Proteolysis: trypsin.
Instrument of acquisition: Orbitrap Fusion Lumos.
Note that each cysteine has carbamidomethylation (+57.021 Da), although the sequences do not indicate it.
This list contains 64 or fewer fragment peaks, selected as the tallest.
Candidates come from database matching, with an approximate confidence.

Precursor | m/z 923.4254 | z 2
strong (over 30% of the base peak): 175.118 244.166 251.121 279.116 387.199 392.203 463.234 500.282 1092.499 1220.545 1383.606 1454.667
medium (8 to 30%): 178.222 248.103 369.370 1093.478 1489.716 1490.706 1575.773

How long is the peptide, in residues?
15 residues in total.

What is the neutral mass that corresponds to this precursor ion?
1844.836 Da, the result of (m/z minus 1.00728) times 2.

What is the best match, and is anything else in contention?
MFLAYQDQSFDIPDR, probability 0.99

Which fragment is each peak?
175.118: y1, 387.199: y3, 500.282: y4, 1092.499: y9, 1220.545: y10, 1383.606: y11, 1454.667: y12, 279.116: b2, 392.203: b3, 463.234: b4, 251.121: a2

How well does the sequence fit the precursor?
Theoretical m/z = 923.4274, thus error = -2.2 ppm.